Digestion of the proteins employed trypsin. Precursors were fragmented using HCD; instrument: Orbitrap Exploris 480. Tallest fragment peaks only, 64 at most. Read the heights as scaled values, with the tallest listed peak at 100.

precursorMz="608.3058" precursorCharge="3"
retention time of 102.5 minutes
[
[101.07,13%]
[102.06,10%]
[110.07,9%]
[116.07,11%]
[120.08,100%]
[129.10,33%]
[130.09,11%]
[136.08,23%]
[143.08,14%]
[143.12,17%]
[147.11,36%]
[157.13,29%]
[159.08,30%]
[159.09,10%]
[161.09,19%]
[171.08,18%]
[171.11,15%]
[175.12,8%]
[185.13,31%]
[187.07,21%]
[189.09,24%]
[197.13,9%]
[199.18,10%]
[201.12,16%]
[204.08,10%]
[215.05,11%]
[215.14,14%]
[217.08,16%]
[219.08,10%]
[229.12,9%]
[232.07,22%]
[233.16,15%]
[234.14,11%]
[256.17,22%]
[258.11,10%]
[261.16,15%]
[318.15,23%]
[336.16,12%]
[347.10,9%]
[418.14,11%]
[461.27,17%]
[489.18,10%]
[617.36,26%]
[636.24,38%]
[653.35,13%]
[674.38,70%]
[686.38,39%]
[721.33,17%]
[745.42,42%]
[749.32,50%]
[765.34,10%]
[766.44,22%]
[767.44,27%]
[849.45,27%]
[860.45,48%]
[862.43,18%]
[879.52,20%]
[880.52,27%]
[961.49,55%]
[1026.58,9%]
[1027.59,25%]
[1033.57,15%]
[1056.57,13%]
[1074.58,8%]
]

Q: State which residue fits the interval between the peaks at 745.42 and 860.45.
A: The residue mass of aspartate (D) is 115.03, which matches the gap of 115.03.

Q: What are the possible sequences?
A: AC[Carbamidomethyl]GEAFLLTDAGGVNLSK (prob. 99%)

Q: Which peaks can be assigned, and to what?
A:
* 147.11 = y1
* 234.14 = y2
* 461.27 = y4
* 617.36 = y6
* 674.38 = y7
* 745.42 = y8
* 860.45 = y9
* 961.49 = y10
* 1074.58 = y11
* 232.07 = b2
* 418.14 = b4
* 489.18 = b5
* 636.24 = b6
* 749.32 = b7
* 129.10 = y1-H2O
* 130.09 = y1-NH3
* 1056.57 = y11-H2O
* 204.08 = a2
* 721.33 = a7
* 159.08 = internal-GE-CO
* 187.07 = internal-GE
* 197.13 = internal-LT-H2O
* 201.12 = internal-LS
* 215.14 = internal-LT
* 217.08 = internal-TD
* 233.16 = internal-FL-CO
* 258.11 = internal-GEA
* 261.16 = internal-FL
* 347.10 = internal-C[Carbamidomethyl]GE
* 102.06 = immonium E
* 120.08 = immonium F
Likely also present: STFLIETLYK (2+), giving b2 189.09, b3 336.16, y5 653.35, y7 879.52, y8 1026.58